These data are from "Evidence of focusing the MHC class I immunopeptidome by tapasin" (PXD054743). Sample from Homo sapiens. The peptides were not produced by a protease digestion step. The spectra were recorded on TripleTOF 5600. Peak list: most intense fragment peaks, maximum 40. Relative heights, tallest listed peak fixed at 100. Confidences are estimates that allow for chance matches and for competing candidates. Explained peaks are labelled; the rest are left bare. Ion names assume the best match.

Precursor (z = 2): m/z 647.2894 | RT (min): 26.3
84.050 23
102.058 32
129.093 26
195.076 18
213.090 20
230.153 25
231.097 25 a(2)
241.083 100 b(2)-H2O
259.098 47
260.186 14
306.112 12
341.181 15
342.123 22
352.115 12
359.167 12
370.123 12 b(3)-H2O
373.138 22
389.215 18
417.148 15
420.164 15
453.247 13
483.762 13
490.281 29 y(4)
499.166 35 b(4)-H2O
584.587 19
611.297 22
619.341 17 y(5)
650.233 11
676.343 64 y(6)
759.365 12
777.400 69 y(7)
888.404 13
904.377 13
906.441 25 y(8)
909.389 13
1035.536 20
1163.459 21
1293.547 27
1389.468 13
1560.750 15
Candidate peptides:
#1 EEEETGEETKL (99%)
Molecular formula: C52H84N12O26; Monoisotopic mass: 1292.5620 Da; Error: +1.8 ppm; Matched intensity: 40%; Bond coverage: 5 of 10; Protein match: Nucleosome assembly protein 1-like 1 (NAP1L1, P55209); Organism: Homo sapiens; Measured neutral mass: 1292.564 Da; Order not shown by the fragments: E8-L11